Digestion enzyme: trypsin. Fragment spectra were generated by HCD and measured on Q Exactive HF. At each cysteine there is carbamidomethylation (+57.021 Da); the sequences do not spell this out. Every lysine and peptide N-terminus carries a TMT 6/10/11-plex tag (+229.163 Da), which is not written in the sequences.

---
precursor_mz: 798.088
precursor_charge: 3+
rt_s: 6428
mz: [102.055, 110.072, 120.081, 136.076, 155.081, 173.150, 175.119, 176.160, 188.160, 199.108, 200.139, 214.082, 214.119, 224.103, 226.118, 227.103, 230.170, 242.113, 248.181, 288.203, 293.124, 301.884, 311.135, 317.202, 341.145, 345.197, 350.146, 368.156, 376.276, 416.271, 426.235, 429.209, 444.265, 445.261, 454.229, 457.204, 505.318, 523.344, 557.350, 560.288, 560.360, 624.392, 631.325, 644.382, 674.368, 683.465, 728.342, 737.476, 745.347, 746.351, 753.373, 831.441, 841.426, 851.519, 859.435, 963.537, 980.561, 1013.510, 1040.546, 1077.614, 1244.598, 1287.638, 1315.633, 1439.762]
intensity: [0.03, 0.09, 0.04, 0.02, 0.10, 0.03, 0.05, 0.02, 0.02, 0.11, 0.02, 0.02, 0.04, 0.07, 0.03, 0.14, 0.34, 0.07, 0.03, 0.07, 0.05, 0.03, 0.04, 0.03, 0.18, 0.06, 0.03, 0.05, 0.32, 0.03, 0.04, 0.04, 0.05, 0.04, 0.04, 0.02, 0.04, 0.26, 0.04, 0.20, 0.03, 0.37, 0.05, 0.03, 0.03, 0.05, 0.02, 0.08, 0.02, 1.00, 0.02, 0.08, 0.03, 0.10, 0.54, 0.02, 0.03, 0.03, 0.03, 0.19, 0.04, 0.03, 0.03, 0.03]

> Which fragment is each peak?
376.276 -> y1 +K | 523.344 -> y2 +F | 624.392 -> y3 +T | 737.476 -> y4 +L | 851.519 -> y5 +N | 980.561 -> y6 +E | 1077.614 -> y7 +P | 317.202 -> b1 +S | 445.261 -> b2 +Q | 560.288 -> b3 +D | 631.325 -> b4 +A | 746.351 -> b5 +D | 859.435 -> b6 +L | 1013.510 -> b8 +PG | 1244.598 -> b11 +SSG | 1315.633 -> b12 +A | 963.537 -> y6-NH3 | 728.342 -> b5-H2O | 841.426 -> b6-H2O | 831.441 -> a6 | 1287.638 -> a12 | 155.081 -> internal PG | 199.108 -> internal PE-CO | 224.103 -> internal PGS-H2O | 226.118 -> internal GAP | 227.103 -> internal PE | 242.113 -> internal PGS | 341.145 -> internal PEN | 454.229 -> internal PENL | 457.204 -> internal PGSSGA | 102.055 -> immonium E | 120.081 -> immonium F | 230.170 -> cleaved tag

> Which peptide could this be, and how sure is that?
  SQDADLPGSSGAPENLTFK, probability 0.99

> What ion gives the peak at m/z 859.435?
m/z 859.435, ion b6, the first 6 residues (SQDADL), charge 1+.